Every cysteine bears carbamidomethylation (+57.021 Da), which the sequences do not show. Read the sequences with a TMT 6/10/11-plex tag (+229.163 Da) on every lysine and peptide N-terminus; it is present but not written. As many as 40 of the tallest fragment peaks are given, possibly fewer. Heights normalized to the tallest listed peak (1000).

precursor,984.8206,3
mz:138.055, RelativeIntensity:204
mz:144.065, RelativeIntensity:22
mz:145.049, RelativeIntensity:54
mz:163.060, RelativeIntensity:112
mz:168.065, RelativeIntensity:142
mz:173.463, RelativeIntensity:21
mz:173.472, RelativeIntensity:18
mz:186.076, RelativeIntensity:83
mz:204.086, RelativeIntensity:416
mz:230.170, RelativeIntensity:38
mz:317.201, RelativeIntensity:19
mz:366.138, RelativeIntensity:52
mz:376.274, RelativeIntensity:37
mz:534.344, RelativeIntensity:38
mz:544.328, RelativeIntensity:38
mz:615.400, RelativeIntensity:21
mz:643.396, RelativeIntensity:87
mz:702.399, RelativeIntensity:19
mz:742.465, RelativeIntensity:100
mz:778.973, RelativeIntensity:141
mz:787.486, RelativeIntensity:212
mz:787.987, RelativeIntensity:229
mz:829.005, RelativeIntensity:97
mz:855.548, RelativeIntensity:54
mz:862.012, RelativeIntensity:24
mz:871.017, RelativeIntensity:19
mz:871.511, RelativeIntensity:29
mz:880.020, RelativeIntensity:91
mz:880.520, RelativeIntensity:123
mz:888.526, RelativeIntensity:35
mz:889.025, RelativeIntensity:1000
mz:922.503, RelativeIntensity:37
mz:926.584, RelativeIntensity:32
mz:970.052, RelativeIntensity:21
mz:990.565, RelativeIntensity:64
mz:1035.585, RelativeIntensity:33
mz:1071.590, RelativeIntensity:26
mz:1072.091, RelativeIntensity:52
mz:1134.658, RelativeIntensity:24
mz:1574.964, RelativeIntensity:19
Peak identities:
- 376.274: y1
- 534.344: y3
- 317.201: b1
- 544.328: b3
- 643.396: b4
- 742.465: b5
- 855.548: b6
- 926.584: b7
- 702.399: y5-NH3
- 615.400: a4
- 138.055: ox HexNAc fragment
- 144.065: ox HexNAc fragment
- 168.065: ox HexNAc-2H2O
- 186.076: ox HexNAc-H2O
- 204.086: ox HexNAc
- 366.138: ox HexHexNAc
- 787.486: Y0 2+
- 889.025: Y1 2+
- 990.565: Y2 2+
- 1071.590: Y3 2+
- 230.170: tag ion
- 787.987: Y0 2+ M+1
- 1072.091: Y3 2+ M+1
Proposed sequence: SLNVVLAN[Glycan:HexNAc2Hex6]GTK
How sure: 90%
Modifications: an N-glycan of composition HexNAc2Hex6 on N8 | Chemical formula: C116[13C]8H212N18[15N]2O60 | Monoisotopic mass: 2951.4362 Da | Precursor mass error: +1.3 ppm | Matched intensity: 77% | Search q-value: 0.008 | Source protein: Putative FAD binding protein (CTHT_0046740, G0S9Q6) | Residues: 209-219 | Protein's organism: Chaetomium thermophilum

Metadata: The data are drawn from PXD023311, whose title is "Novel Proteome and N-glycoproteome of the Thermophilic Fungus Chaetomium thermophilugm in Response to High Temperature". Material from Thermochaetoides thermophila was analysed. enzyme=trypsin. Spectra were recorded on Q Exactive Plus using HCD fragmentation.